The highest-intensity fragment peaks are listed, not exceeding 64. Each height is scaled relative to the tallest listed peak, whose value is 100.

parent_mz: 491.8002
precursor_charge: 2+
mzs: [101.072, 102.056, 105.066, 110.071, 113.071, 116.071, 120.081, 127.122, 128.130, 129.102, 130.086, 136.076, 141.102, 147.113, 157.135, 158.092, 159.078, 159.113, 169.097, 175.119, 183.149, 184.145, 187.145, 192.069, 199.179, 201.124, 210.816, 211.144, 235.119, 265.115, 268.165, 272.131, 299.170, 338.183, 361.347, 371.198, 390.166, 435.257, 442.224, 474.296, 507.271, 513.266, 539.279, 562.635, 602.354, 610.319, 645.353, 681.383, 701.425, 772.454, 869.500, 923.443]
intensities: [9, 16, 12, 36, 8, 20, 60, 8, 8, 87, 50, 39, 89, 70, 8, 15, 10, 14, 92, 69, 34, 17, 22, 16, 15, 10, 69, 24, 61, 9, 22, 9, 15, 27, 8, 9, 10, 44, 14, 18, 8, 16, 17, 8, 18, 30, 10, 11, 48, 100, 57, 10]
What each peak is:
mz,ion
147.113,y1
474.296,y4
602.354,y5
701.425,y6
772.454,y7
869.500,y8
435.257,y8²⁺
211.144,b2
129.102,y1-H2O
130.086,y1-NH3
183.149,a2
268.165,PAV internal
299.170,AVQ internal
539.279,PAVQE[Methyl] internal
610.319,PAVQE[Methyl]A internal
101.072,imm Q
Assignment: IPAVQE[Methyl]AIK (prob. 85%)
Mods: methylation on E6
Chemical formula: C45H79N11O13
Calculated mass: 981.5859 Da
Mass error: -0.0 ppm
Matched intensity: 43%
Bonds covered: 6 of 8
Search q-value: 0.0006
Protein's organism: Bacillus subtilis
Precursor neutral mass: 981.586 Da

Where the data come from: The sample was prepared from Bacillus subtilis subsp. subtilis str. 168. The proteins had been digested by trypsin. The instrument in this experiment was Q Exactive.